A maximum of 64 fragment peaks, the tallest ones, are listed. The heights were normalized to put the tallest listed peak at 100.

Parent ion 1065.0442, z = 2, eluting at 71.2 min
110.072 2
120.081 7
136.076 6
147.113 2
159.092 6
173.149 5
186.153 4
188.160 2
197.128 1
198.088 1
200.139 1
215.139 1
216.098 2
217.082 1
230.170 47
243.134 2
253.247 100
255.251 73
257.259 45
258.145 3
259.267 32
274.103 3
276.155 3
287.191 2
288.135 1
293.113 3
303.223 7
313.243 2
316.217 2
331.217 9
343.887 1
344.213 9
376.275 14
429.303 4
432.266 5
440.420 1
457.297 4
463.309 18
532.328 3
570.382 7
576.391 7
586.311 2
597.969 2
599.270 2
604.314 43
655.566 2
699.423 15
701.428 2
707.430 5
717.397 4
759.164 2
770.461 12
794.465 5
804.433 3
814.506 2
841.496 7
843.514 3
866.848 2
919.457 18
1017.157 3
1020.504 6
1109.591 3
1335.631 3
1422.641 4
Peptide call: (tmt)-TTGDISDTWESMISK(tmt)
Reliability: high
Modified residues: a TMT 6/10/11-plex tag on the N-terminus and a TMT 6/10/11-plex tag on K15
Calculated monoisotopic mass: 2128.0764 Da
Bonds covered: 12 of 14
Measured neutral mass: 2128.074 Da
Fragment ions: 376.275 -> y1 | 463.309 -> y2 | 576.391 -> y3 | 707.430 -> y4 | 794.465 -> y5 | 1109.591 -> y7 | 331.217 -> b1 | 432.266 -> b2 | 604.314 -> b4 | 717.397 -> b5 | 804.433 -> b6 | 919.457 -> b7 | 1020.504 -> b8 | 1335.631 -> b10 | 303.223 -> a1 | 274.103 -> internal TGD | 159.092 -> immonium W | 230.170 -> whole tag

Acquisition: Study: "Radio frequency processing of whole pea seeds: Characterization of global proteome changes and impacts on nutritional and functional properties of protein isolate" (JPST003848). The sample was sourced from Lathyrus oleraceus subsp. oleraceus. Recorded for this sample: material: seed protein isolate. The proteins had been digested by trypsin. Measured on Q Exactive.